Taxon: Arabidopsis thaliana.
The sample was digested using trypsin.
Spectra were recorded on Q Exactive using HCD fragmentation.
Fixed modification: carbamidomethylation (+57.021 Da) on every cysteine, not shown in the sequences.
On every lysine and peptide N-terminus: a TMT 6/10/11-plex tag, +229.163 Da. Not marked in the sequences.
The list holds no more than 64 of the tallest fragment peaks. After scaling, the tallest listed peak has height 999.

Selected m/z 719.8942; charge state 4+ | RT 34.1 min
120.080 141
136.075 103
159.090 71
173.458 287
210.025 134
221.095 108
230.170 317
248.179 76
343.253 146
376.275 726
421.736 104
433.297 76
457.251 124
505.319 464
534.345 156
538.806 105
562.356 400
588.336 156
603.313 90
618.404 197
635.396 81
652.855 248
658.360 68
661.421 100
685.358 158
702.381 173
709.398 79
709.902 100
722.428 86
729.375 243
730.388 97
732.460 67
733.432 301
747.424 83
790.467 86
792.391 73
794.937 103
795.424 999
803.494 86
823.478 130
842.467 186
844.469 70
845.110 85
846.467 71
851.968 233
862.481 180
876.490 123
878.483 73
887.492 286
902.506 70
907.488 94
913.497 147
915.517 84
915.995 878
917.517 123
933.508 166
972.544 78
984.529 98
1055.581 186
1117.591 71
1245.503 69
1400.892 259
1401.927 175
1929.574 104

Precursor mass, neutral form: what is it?
Take the m/z, subtract 1.00728, multiply what remains by 4, and you get 2875.548 Da.

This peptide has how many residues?
21 amino acid residues.

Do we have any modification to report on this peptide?
Nope.

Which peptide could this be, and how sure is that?
SASDKEVEIGDLAGLAEDLEK (0.90)

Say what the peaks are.
795.424: b11^2, 915.995: b14^2, 376.275: y1, 505.319: y2, 230.170: intact tag, 733.432: y4, 887.492: b13^2, 652.855: b8^2, 851.968: b12^2, 618.404: y3, 842.467: y14-18^2, 862.481: y5, 933.508: y6, 588.336: b7^2, 538.806: b6^2, 709.902: b9^2 iso1, 730.388: y12^2, 907.488: b14-17^2, 709.398: b9^2, 972.544: b15^2, 878.483: b13-18^2, 844.469: y5-18